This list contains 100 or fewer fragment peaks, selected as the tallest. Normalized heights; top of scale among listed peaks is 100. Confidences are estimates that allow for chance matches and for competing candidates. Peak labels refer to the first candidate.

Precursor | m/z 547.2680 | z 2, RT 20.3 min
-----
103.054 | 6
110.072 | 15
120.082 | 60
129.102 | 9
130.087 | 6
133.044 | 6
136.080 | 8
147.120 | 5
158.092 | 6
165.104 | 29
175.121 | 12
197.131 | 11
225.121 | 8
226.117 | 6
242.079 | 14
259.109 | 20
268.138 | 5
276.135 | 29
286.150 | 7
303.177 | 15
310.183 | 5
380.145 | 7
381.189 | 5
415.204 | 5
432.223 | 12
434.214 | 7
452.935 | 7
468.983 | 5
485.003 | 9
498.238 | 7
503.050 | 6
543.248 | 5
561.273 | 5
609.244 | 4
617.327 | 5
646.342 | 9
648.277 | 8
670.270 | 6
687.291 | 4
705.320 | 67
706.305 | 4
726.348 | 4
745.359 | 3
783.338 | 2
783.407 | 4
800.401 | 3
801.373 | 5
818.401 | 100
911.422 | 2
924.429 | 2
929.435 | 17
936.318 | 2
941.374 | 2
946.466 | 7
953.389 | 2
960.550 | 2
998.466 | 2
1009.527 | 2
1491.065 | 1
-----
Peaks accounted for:
175.121  y1 +R
303.177  y2 +Q
432.223  y3 +E
561.273  y4 +E
705.320  y6 +GS
818.401  y7 +L
946.466  y8 +Q
276.135  b2 +FQ
158.092  y1-NH3
286.150  y2-NH3
415.204  y3-NH3
543.248  y4-H2O
800.401  y7-H2O
801.373  y7-NH3
929.435  y8-NH3
259.109  b2-NH3
120.082  imm F
Leading candidate: FQLGSEEQR
Est. probability: 99%
Mods: none | Molecular formula: C46H72N14O17 | Explained intensity: 60% | Bond coverage: 7 of 8 | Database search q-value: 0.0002 | Protein: Angiopoietin 4 (ANGPT4, G1TZR4) | Location: 381-389 | Observed mass: 1092.521 Da | Residues whose order the peaks leave open: G4-S5

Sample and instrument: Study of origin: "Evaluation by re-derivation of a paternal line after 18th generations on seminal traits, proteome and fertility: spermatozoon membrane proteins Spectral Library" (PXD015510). The sample under study is from Oryctolagus cuniculus cuniculus. The sample: strain: paternal line R; material: spermatozoa. The digestion used trypsin. Spectrometer: TripleTOF 5600.